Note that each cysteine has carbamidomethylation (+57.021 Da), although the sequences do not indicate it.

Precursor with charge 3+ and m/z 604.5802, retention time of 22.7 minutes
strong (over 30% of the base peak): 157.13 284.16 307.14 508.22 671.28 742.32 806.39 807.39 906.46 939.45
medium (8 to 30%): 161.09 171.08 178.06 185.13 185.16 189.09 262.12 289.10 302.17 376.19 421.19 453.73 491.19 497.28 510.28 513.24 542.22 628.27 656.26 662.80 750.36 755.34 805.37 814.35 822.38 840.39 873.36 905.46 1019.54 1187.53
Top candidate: CQFNIDENYDHNDK
Probability correct: 90%
Competing matches: n/a
Modifications: only the fixed ones
Molecular formula: C75H106N22O29S
Monoisotopic mass: 1810.7217 Da
Precursor error: -1.6 ppm
Share of listed intensity explained: 5%
Bonds covered: 4 of 13
Precursor neutral mass: 1810.719 Da
Residues whose order the peaks leave open: C1-Q2, F3-Y9, N12-K14
Peaks accounted for: 289.10: b2; 376.19: y3; 513.24: y4; 628.27: y5
Another precursor seems to contribute: ALDTSHTNVMAYSNCK/3 at m/z 604.61, with 185.13: b2; 307.14: y2; 421.19: y3; 508.22: y4; 671.28: y5; 742.32: y6; 840.39: b8; 873.36: y7; 939.45: b9; 1187.53: y10

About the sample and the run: Sample conditions: organism: Plasmodium falciparum. The proteins underwent trypsin digestion. These are HCD spectra.